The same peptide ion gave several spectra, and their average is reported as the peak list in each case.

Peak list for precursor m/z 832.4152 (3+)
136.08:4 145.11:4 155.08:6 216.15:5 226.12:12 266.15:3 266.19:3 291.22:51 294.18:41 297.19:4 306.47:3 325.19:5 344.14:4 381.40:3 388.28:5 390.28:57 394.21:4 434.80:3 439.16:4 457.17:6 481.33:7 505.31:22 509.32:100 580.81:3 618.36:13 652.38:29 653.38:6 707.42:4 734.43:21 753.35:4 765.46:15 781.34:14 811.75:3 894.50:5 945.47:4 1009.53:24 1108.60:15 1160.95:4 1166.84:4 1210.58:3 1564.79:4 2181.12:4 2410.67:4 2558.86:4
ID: [iTRAQ4plex]-APPVPGAVS[Phospho]GGSGEVDELFDVK[iTRAQ4plex] [weak, 60%]; alternatively [iTRAQ4plex]-APPVPGAVSGGS[Phospho]GEVDELFDVK[iTRAQ4plex] [weak, 40%]
Source protein: Coatomer subunit epsilon (Cope, O89079) | Residues: 2-23 | Protein's organism: Mus musculus
Peaks accounted for (first sequence): 291.22 is y1 | 390.28 is y2 | 505.31 is y3 | 652.38 is y4 | 765.46 is y5 | 894.50 is y6 | 1009.53 is y7 | 1108.60 is y8 | 216.15 is b1 | 509.32 is b4 | 734.43 is b7 | 1564.79 is y14-H3PO4 | 481.33 is a4 | 155.08 is int. PG | 226.12 is int. PGA | 294.18 is int. PPV | 325.19 is int. VPGA | 344.14 is int. EVD | 145.11 is cleaved tag | 653.38 is y4 isotope

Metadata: Taxonomy: Mus musculus. Fragmentation type: HCD.